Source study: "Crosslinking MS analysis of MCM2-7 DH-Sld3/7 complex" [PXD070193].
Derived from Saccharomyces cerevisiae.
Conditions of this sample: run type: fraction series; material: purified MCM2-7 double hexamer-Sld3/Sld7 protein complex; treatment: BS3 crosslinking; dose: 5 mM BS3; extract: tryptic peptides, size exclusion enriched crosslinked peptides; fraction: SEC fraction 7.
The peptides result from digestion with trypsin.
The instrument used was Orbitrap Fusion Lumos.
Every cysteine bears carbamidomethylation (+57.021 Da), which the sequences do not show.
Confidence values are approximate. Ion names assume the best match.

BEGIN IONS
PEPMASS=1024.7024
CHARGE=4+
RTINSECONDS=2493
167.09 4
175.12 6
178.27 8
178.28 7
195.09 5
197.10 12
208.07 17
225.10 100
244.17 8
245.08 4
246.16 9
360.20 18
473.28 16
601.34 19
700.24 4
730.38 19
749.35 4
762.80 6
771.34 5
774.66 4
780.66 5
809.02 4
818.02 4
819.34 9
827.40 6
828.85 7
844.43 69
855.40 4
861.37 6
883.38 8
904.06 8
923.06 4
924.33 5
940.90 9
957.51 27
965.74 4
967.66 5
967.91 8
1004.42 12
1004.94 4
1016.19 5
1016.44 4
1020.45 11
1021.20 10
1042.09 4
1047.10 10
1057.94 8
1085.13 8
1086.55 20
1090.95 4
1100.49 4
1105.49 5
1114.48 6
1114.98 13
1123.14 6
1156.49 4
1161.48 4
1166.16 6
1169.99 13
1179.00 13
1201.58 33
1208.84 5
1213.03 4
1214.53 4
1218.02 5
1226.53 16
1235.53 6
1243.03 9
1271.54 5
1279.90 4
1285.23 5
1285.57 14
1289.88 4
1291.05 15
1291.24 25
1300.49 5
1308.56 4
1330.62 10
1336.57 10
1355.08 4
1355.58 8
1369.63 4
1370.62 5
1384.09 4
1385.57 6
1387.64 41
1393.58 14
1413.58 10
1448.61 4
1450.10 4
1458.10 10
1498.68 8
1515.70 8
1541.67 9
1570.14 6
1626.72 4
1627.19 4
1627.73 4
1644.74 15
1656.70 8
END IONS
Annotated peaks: 175.12 [y1 +R]; 246.16 [y2 +A]; 360.20 [y3 +N]; 473.28 [y4 +L]; 601.34 [y5 +Q]; 730.38 [y6 +E]; 844.43 [y7 +N]; 957.51 [y8 +I]; 1086.55 [y9 +E]; 1201.58 [y10 +D]; 1330.62 [y11 +E]; 1387.64 [y12 +G]; 1515.70 [y13 +Q]; 1644.74 [y14 +E]; 1291.24 [y34+++]; 225.10 [b2 +SH]; 924.33 [b8]; 762.80 [b13++]; 819.34 [b14++ +L]; 883.38 [b15++ +K]; 940.90 [b16++ +N(+0.98)]; 1090.95 [b19++ +NGE]; 1169.99 [b21++ +SA]; 1226.53 [b22++ +I]; 818.02 [b22+++]; 1291.05 [b23++ +E]; 1355.08 [b24++ +Q]; 965.74 [b26+++ +GE]; 1570.14 [b28++ +DE]; 1047.10 [b28+++]; 827.40 [y7-NH3]; 1369.63 [y12-H2O]; 1370.62 [y12-NH3]; 1498.68 [y13-NH3]; 749.35 [y13-H2O++]; 1627.73 [y14-NH3]; 1161.48 [b21-NH3++]; 1218.02 [b22-NH3++]; 197.10 [a2]; 1020.45 [precursor-NH3++++]; 245.08 [int. DE]; 700.24 [int. PENDED]; 1355.58 [b24++ M+1]
Rank 1: SHPENDEDREGEELKN(+0.98)NGESAIEQGEDEINEQLNAR 60%; SHPENDEDREGEELKNN(+0.98)GESAIEQGEDEINEQLNAR 35%
Same sequence; the site is what is uncertain.
Neutral mass: 4094.780 Da